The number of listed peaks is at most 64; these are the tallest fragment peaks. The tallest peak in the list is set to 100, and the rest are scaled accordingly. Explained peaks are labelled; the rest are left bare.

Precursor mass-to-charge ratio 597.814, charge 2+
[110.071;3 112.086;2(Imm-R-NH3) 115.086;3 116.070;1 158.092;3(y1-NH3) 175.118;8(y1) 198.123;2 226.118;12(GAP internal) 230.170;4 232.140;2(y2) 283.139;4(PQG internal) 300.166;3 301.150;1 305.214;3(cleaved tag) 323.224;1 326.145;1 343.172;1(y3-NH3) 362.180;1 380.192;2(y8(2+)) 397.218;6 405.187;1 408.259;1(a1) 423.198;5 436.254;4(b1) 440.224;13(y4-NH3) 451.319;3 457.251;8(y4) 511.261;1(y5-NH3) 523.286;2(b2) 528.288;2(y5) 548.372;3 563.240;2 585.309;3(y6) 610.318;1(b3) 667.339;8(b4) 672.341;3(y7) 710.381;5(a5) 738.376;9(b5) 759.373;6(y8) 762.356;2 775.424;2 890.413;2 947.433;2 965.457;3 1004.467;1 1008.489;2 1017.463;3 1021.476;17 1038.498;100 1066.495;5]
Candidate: [TMTpro]-MSSGAPQGR
Match probability: 0.99
Calculated mass: 1193.6147 Da; Backbone bonds with an ion: 7 of 8; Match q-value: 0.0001; Source protein: Nuclear mitotic apparatus protein 1 (Numa1, E9Q7G0); Residues: 1873-1881; Species: Mus musculus; Order taken from the database: P6-Q7

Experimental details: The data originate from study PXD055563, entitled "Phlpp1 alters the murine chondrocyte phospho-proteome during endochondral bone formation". Species sampled: Mus musculus. Recorded for this sample: material: chondrocytes; extract: total protein (unenriched); fraction: 12. The enzyme used for digestion was trypsin. These spectra were measured on Orbitrap Fusion Lumos.